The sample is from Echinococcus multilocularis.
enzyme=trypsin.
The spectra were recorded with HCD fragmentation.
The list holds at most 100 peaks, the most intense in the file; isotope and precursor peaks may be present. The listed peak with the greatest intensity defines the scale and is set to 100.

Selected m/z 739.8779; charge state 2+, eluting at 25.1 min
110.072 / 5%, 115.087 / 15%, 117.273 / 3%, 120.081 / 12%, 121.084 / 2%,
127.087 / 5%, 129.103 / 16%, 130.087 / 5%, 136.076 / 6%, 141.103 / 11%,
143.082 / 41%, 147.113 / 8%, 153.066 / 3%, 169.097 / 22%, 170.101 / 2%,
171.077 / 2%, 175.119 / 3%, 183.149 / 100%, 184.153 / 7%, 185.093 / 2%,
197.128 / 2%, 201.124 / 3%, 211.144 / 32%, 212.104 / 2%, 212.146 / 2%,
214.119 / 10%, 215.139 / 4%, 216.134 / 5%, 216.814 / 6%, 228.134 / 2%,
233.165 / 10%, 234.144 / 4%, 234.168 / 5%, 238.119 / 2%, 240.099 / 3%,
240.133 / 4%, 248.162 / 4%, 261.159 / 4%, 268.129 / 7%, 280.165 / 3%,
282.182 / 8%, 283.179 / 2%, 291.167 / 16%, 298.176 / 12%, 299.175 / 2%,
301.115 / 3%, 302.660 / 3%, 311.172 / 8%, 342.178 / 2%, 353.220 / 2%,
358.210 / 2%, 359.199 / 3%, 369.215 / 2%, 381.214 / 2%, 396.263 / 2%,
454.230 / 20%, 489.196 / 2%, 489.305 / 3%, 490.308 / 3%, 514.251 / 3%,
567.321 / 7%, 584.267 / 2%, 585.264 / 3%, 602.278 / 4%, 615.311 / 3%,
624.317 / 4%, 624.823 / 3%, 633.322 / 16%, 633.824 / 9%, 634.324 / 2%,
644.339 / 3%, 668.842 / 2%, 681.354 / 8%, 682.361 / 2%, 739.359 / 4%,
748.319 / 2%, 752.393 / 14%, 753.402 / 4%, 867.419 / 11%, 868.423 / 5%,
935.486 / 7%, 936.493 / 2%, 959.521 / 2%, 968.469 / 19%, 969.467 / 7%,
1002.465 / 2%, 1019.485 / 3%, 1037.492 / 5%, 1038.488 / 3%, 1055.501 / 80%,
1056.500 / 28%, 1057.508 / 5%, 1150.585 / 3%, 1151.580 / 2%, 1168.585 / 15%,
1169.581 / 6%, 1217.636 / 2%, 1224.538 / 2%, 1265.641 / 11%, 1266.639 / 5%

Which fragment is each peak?
y1 = 147.113 | y2 = 234.144 | y3 = 291.167 | y4 = 454.230 | y6 = 681.354 | y7 = 752.393 | y8 = 867.419 | y9 = 968.469 | y10 = 1055.501 | y11 = 1168.585 | y12 = 1265.641 | y12++ = 633.322 | y13++ = 668.842 | b2 = 143.082 | b3 = 214.119 | b4 = 311.172 | y1-H2O = 129.103 | y1-NH3 = 130.087 | y2-H2O = 216.134 | y10-H2O = 1037.492 | y11-H2O = 1150.585 | y12-H2O++ = 624.317 | a2 = 115.087 | a4 = 283.179 | int AP-CO = 141.103 | int AP = 169.097 | int PI-CO = 183.149 | int IS = 201.124 | int PI = 211.144 | int NL = 228.134 | int AAP = 240.133 | int PIS-H2O = 280.165 | int API = 282.182 | int PIS = 298.176 | int DAN = 301.115 | int AAPI = 353.220 | int APIS = 369.215 | int PISTD = 514.251 | Imm-Y = 136.076 | int AP 13C = 170.101 | int PI-CO 13C = 184.153 | int PI 13C = 212.146 | y12-H2O++ 13C = 624.823 | y12++ 13C = 633.824 | y12++ 13C2 = 634.324 | y6 13C = 682.361 | y7 13C = 753.402 | y8 13C = 868.423 | y9 13C = 969.467 | y10-H2O 13C = 1038.488 | y10 13C = 1056.500 | y10 13C2 = 1057.508 | y11-H2O 13C = 1151.580 | y11 13C = 1169.581 | y12 13C = 1266.639

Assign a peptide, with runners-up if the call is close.
AAAPISTDANLYGSK (prob. 99%)

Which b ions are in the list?
b2, b3 and b4.

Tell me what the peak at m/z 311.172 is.
m/z 311.172 is due to b4, that is, the first 4 residues (AAAP), charge 1+.

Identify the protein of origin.
Galectin carbohydrate recognition domain (EmuJ_000226500, A0A087W1R9), residues 869 to 883.

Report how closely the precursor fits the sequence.
Calculated m/z 739.8779 implies an error of 0.0 ppm.